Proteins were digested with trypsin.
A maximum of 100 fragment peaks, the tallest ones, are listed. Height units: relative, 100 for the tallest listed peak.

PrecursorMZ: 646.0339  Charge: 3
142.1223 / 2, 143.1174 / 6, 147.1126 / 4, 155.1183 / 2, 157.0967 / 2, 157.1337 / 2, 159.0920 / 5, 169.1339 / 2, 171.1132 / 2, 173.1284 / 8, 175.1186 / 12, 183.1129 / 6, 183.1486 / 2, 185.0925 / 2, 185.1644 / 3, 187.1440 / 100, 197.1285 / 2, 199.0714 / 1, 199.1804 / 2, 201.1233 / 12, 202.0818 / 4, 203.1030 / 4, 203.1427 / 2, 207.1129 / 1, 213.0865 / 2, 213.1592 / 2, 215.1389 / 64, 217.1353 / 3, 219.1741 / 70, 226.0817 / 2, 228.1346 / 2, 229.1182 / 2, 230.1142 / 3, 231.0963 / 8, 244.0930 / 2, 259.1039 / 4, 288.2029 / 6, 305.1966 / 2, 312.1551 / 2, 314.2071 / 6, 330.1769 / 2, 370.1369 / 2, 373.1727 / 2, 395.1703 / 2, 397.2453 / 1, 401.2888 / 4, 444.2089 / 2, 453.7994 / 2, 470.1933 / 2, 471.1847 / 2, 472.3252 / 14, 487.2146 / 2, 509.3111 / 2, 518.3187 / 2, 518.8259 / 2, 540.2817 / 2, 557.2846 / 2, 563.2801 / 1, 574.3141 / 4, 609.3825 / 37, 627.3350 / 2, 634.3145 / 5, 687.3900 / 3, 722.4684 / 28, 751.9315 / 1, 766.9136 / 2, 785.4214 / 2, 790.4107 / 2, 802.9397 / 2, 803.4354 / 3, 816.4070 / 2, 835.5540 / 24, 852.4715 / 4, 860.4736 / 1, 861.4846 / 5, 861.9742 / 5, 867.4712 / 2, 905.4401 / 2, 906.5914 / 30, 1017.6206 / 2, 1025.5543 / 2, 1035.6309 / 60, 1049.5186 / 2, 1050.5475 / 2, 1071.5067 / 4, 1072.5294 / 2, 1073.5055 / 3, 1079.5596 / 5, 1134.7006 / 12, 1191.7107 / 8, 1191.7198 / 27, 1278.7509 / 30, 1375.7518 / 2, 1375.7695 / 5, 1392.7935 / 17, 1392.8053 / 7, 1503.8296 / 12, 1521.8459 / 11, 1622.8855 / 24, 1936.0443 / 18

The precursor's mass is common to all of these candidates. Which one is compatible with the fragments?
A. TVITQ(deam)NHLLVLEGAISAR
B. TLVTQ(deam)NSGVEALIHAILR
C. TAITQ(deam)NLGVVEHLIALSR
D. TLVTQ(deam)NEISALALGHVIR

B, sequence TLVTQ(deam)NSGVEALIHAILR.

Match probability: 90%
Next best: TLVTQN(deam)SGVEALIHAILR [10%]
Interpreted peaks under the best match:
ion	m/z
y1 +R	175.1186
y2 +L	288.2029
y3 +I	401.2888
y4 +A	472.3252
y5 +H	609.3825
y5++	305.1966
y6 +I	722.4684
y7 +L	835.5540
y8 +A	906.5914
y8++	453.7994
y9 +E	1035.6309
y9++	518.3187
y10 +V	1134.7006
y11 +G	1191.7198
y12 +S	1278.7509
y13 +N	1392.7935
y14 +Q(deam)	1521.8459
y15 +T	1622.8855
y16++ +V	861.4846
b2 +TL	215.1389
b3 +V	314.2071
y9-H2O	1017.6206
y9-H2O++	509.3111
y13-NH3	1375.7695
y14-H2O	1503.8296
y15-H2O++	802.9397
y15-NH3++	803.4354
y16-H2O++	852.4715
b2-H2O	197.1285
b4-H2O	397.2453
a2	187.1440
internal-GV	157.0967
internal-VT-CO	173.1284
internal-VT-H2O	183.1129
internal-LV-CO	185.1644
internal-VT	201.1233
internal-NS	202.0818
internal-TQ(deam)-CO	203.1030
internal-TQ(deam)-H2O	213.0865
internal-LV	213.1592
internal-VE	229.1182
internal-TQ(deam)	231.0963
internal-Q(deam)N	244.0930
internal-NSG	259.1039
internal-SGVE	373.1727
internal-VTQ(deam)N	444.2089